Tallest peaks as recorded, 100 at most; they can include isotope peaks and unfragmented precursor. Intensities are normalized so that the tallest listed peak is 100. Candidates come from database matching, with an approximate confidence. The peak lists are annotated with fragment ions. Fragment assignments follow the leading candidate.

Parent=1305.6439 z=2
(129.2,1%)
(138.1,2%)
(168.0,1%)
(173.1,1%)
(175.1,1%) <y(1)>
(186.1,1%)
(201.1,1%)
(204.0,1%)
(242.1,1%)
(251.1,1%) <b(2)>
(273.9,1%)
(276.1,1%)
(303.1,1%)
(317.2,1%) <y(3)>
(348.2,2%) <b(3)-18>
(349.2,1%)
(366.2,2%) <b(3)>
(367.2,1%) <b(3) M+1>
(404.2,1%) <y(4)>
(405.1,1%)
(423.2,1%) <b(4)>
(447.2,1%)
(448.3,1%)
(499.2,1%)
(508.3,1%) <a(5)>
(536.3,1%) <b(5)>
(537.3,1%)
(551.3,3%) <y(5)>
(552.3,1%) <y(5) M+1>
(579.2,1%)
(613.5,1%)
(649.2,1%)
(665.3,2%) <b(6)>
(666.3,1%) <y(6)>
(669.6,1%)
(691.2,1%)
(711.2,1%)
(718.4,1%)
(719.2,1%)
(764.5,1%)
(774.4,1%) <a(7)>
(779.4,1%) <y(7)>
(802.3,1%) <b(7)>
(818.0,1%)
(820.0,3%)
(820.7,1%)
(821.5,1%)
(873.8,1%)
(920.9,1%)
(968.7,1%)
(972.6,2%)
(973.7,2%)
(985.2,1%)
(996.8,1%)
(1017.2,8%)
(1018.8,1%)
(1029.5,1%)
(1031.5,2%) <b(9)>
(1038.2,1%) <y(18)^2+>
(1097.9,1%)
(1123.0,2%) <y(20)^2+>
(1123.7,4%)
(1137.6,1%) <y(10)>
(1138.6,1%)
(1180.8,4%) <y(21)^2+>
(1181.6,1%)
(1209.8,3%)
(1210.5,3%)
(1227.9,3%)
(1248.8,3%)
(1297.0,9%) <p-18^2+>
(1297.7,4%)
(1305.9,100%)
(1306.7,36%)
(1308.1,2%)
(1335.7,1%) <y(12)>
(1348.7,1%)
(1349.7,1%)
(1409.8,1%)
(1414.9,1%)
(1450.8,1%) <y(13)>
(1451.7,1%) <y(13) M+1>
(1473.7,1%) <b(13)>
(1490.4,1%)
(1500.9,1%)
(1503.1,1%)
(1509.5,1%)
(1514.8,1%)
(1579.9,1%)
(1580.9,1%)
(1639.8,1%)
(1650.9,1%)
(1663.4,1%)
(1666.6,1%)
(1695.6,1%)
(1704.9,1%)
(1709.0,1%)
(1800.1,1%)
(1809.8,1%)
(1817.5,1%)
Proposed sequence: HLDGIEHTKEDVVTEQIDFSAAR
Match confidence: confident, 99%
Modifications: none | Formula: C112H176N32O40 | Calculated monoisotopic mass: 2609.2722 Da | Precursor mass error: +0.4 ppm | Bonds covered: 16 of 22 | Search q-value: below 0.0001 | Measured neutral mass: 2609.273 Da | Residues the ladder does not order: H1-L2, T8-K9, T14-Q16

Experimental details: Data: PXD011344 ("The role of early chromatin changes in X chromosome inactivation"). The sample derives from Mus musculus. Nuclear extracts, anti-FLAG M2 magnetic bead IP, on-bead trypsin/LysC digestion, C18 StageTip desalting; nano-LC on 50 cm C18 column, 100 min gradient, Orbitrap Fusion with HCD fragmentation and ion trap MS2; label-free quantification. Conditions of this sample: strain: TX1072 female embryonic stem cell line or derived clone; material: embryonic stem cell nuclear extract; extract: anti-FLAG immunoprecipitation, on-bead digest. Enzyme: trypsin. Fragment spectra were generated by HCD and measured on Orbitrap Fusion. Expect fragment mass errors of up to 0.5 m/z.